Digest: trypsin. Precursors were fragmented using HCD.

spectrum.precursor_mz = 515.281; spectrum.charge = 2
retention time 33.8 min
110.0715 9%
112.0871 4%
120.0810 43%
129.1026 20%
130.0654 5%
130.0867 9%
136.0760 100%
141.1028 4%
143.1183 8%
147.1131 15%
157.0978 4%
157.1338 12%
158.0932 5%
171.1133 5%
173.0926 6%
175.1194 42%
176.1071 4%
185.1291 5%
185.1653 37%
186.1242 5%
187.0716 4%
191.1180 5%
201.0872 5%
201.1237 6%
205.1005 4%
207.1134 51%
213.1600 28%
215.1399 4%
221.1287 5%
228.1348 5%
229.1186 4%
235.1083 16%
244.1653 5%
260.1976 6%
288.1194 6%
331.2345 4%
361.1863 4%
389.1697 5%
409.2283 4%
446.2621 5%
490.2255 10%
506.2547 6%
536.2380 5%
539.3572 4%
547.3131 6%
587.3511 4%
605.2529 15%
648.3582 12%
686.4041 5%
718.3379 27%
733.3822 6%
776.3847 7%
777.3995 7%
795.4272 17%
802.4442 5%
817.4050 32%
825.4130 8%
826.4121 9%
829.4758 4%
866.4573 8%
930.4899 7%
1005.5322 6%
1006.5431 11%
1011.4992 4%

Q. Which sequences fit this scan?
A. VLVLDEADR (confidence 99%)

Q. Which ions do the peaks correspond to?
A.
* 112.09 = imm(R-NH3)
* 158.09 = y1-NH3
* 175.12 = y1
* 185.17 = a2
* 213.16 = b2
* 361.19 = y3
* 490.23 = y4
* 605.25 = y5
* 718.34 = y6
* 817.41 = y7
* 930.49 = y8

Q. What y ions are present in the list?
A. y1, y3, y4, y5, y6, y7 and y8.

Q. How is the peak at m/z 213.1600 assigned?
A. m/z 213.1600 is b2: the first 2 residues (VL), charge 1+.